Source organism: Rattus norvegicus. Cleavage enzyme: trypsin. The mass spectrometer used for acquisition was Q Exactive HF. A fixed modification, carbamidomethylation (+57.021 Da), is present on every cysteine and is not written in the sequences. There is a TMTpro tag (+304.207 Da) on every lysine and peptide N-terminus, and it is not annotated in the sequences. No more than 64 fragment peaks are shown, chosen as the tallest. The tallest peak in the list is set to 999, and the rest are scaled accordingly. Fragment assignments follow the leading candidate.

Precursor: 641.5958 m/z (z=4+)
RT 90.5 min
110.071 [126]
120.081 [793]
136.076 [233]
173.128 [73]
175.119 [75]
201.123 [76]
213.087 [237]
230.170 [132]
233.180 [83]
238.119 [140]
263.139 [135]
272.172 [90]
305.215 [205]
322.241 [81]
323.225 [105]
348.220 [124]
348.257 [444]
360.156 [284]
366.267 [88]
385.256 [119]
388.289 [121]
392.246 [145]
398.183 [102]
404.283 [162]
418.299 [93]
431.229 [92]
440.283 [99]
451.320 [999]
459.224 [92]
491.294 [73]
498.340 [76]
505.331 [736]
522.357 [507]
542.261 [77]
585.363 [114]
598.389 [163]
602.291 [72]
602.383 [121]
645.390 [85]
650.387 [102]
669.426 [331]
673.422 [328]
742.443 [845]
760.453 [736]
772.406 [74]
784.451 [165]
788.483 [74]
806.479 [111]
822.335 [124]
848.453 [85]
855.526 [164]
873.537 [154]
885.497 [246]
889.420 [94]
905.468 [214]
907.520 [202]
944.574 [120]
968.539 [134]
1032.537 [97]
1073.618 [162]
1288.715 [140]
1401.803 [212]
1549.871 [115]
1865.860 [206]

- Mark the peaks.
  451.320 y1; 742.443 b5-18; 120.081 imm. F; 760.453 b5; 505.331 b2; 522.357 y2; 669.426 y3; 673.422 b4; 360.156 PDF internal; 885.497 y5; 213.087 PD internal; 305.215 cleaved tag; 784.451 y4; 855.526 b6-18; 1073.618 b8; 873.537 b6; 392.246 b1; 968.539 y6-64; 602.383 b3; 944.574 b7; 1032.537 y6; 459.224 PDFV internal; 201.123 SL internal; 173.128 SL-28 internal

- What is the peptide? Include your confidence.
  SLPASLAEPDFVM[+15.9949]TDFAK (prob. 99%)